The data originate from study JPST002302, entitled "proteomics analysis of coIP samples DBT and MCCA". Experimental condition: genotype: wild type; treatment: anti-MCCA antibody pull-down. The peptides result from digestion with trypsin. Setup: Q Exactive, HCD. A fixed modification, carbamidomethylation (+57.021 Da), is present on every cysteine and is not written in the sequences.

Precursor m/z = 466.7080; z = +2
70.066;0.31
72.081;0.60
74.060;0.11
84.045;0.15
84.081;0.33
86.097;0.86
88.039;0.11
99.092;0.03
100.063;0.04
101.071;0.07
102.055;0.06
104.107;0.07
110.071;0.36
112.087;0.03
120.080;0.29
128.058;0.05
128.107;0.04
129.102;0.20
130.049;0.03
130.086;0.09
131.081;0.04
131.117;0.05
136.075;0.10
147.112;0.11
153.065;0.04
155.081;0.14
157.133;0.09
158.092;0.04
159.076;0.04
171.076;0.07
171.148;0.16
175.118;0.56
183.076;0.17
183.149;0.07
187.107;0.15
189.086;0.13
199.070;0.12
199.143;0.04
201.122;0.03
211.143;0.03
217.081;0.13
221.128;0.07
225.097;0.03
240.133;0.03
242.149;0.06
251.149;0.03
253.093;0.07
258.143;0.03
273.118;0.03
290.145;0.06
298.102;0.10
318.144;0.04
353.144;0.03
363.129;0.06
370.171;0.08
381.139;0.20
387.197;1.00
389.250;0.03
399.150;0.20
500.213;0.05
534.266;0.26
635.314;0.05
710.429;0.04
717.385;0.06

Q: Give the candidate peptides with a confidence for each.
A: [Gln->pyro-Glu]-QADTFPDR
Reliability: confident, 99%

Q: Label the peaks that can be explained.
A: 70.066 immonium P | 74.060 immonium T | 84.045 a1 | 88.039 immonium D | 101.071 immonium Q | 112.087 immonium R-NH3 | 120.080 immonium F | 155.081 a2 | 158.092 y1-NH3 | 175.118 y1 | 183.076 b2 | 189.086 int. DT-CO | 199.070 int. DT-H2O | 217.081 int. DT | 273.118 y2-NH3 | 290.145 y2 | 298.102 b3 | 370.171 y3-NH3 | 381.139 b4-H2O | 387.197 y3 | 399.150 b4 | 534.266 y4 | 635.314 y5

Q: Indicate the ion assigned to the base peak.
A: m/z 387.197 is assigned as y3, that is, the last 3 residues (PDR), charge 1+.

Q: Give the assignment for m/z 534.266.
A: The ion at m/z 534.266 is y4, corresponding to the last 4 residues (FPDR), charge 1+.